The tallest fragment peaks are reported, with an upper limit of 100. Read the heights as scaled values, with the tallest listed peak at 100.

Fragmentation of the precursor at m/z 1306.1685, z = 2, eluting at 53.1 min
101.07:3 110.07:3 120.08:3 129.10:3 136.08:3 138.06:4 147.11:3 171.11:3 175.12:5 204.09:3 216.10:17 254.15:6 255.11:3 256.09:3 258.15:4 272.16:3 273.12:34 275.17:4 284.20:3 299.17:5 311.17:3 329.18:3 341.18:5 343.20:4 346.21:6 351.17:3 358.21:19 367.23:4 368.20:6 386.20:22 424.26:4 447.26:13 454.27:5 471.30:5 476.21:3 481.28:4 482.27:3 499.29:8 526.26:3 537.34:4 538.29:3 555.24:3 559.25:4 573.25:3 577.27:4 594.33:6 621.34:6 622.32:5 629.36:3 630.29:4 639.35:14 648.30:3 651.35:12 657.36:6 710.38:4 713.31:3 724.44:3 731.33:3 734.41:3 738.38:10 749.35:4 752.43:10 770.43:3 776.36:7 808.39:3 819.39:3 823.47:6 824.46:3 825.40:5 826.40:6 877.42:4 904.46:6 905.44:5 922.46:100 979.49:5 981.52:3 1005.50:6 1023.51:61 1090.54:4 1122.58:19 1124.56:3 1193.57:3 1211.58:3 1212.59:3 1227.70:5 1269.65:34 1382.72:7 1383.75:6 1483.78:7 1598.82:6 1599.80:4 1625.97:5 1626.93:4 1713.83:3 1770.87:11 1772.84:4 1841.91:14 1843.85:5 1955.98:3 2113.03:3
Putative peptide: SQGILGTIAGDDTIFVTPSSGFTAQK
Est. probability: 99%
Monoisotopic mass: 2610.3177 Da
Matched intensity: 78%
Bond coverage: 23 of 25
Observed mass: 2610.322 Da
Residues the ladder does not order: S1-Q2, G6-T7
Identified fragments: {"147.11": "y(1) +K", "275.17": "y(2) +Q", "346.21": "y(3) +A", "447.26": "y(4) +T", "594.33": "y(5) +F", "651.35": "y(6) +G", "738.38": "y(7) +S", "825.40": "y(8) +S", "922.46": "y(9) +P", "1023.51": "y(10) +T", "1122.58": "y(11) +V", "1269.65": "y(12) +F", "1382.72": "y(13) +I", "1483.78": "y(14) +T", "1598.82": "y(15) +D", "1713.83": "y(16) +D", "1770.87": "y(17) +G", "1841.91": "y(18) +A", "2113.03": "y(21) +GTI", "216.10": "b(2) +SQ", "273.12": "b(3) +G", "386.20": "b(4) +I", "499.29": "b(5) +L", "657.36": "b(7) +GT", "770.43": "b(8) +I", "129.10": "y(1)-H2O", "258.15": "y(2)-NH3", "329.18": "y(3)-NH3", "808.39": "y(8)-NH3", "904.46": "y(9)-H2O", "905.44": "y(9)-NH3", "1005.50": "y(10)-H2O", "877.42": "y(17)-NH3^2", "255.11": "b(3)-H2O", "256.09": "b(3)-NH3", "368.20": "b(4)-H2O", "481.28": "b(5)-H2O", "482.27": "b(5)-NH3", "538.29": "b(6)-H2O", "639.35": "b(7)-H2O", "752.43": "b(8)-H2O", "823.47": "b(9)-H2O", "824.46": "b(9)-NH3", "1211.58": "b(13)-H2O", "1212.59": "b(13)-NH3", "358.21": "a(4)", "471.30": "a(5)", "629.36": "a(7)", "171.11": "int GI", "254.15": "int LGT-H2O", "272.16": "int LGT", "284.20": "int GIL", "299.17": "int QGI", "343.20": "int GTIA", "476.21": "int PSSGF", "577.27": "int PSSGFT", "101.07": "immonium Q", "120.08": "immonium F"}

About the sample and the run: The digest was prepared with trypsin. Mass spectrometer used: Q Exactive.